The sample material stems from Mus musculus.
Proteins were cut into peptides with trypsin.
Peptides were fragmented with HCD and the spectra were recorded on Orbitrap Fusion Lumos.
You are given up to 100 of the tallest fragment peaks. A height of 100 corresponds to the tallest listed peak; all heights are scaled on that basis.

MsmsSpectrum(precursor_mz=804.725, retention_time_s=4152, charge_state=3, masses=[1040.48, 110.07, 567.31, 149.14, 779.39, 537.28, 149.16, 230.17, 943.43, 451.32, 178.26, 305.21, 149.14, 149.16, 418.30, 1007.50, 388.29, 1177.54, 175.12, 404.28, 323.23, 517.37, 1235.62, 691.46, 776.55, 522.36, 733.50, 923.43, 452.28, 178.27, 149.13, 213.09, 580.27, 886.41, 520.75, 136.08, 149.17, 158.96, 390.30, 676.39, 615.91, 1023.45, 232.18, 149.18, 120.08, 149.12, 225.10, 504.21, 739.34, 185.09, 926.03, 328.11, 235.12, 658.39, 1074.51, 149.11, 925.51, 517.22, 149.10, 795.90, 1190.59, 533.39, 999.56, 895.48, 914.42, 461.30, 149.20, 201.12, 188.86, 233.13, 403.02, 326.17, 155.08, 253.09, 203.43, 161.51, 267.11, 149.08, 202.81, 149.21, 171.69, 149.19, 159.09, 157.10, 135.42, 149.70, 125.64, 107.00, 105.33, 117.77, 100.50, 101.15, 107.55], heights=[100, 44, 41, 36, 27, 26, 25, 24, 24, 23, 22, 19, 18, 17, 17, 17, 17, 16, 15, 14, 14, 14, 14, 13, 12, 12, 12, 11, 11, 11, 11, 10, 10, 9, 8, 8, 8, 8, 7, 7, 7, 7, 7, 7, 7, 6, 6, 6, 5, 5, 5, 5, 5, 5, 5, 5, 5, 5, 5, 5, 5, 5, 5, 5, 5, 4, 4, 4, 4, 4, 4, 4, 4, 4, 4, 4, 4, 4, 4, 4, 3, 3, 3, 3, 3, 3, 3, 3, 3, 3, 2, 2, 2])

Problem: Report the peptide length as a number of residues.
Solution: 18 residues.

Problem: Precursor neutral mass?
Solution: The m/z less the proton mass (1.00728), all multiplied by 3, is 2411.153 Da.

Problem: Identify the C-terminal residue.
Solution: Arginine, R.

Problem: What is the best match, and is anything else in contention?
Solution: (+304.21)-FDPDLDLDHPGFSDQAYR, 99%

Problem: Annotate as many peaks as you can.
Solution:
110.07: imm(H)
120.08: imm(F)
136.08: imm(Y)
155.08: internal-PG
175.12: y1
185.09: internal-DP-CO
213.09: internal-DP
225.10: internal-DH-CO
235.12: internal-HP
253.09: internal-DH
305.21: cleaved tag
326.17: internal-PDL
328.11: internal-DPD
452.28: b1
504.21: internal-PGFSD
520.75: y9++
537.28: y4
567.31: b2
580.27: y10-H2O++
739.34: y6
779.39: b4
886.41: y7
914.42: y16-H2O++
923.43: y16++
943.43: y8
1007.50: b6
1023.45: y9-NH3
1040.48: y9
1177.54: y10
1235.62: b8

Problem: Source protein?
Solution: Tyrosine 3-monooxygenase (Th, P24529), residues 184 to 201.

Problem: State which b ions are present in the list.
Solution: b1, b2, b4, b6 and b8.

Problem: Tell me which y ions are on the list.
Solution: y1, y4, y6, y7, y8, y9, y10 and y16.

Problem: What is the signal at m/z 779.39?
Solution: m/z 779.39 is due to b4, that is, the first 4 residues (FDPD), charge 1+.